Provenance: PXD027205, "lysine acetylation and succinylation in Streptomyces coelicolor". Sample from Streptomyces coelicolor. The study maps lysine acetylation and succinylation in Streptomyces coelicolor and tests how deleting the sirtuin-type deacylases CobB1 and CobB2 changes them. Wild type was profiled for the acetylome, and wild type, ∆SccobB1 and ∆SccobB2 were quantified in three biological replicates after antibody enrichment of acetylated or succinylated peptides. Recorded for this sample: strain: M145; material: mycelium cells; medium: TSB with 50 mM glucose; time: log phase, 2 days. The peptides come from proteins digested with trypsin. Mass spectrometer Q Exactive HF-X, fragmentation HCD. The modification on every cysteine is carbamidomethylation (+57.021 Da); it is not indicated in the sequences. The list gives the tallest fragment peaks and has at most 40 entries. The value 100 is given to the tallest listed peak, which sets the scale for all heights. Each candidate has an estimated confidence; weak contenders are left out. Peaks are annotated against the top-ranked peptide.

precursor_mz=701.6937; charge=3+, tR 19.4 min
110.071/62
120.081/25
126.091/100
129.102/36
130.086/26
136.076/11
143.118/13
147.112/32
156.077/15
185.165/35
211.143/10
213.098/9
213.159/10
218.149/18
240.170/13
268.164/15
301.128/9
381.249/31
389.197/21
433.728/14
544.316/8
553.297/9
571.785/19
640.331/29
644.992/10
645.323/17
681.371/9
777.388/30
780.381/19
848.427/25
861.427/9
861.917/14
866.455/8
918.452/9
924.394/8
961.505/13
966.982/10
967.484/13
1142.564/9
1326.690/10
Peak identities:
126.09 imm. K(ac)-NH3
110.07 imm. H
129.10 y1-H2O
147.11 y1
381.25 b3
777.39 y7
640.33 y6
130.09 y1-NH3
120.08 imm. F
848.43 y8
389.20 y7++
571.79 b9++
780.38 y14++
218.15 y2
645.32 y17+++ 13C
268.16 b2
861.92 y15++
433.73 b7++
967.48 y17++ 13C
961.51 y9
143.12 a1
240.17 a2
136.08 imm. Y
644.99 y17+++
211.14 int PL
1326.69 b11
966.98 y17++
861.43 b15-NH3++
553.30 y5
301.13 int YH
1142.56 b9
681.37 b5
918.45 y16++
544.32 b4
866.46 b7
Ranked matches:
  K(+42.01)PLYHGQFELAHSSTFAK (high, 99%)
PTMs: acetylation on K1
Explained intensity: 90%
Source protein: Diaminobutyrate-pyruvate aminotransferase (SCO6279, Q93S10)
Location: 354-371
Neutral mass: 2102.059 Da
Order taken from the database: G6-Q7, F8-E9, S14-F16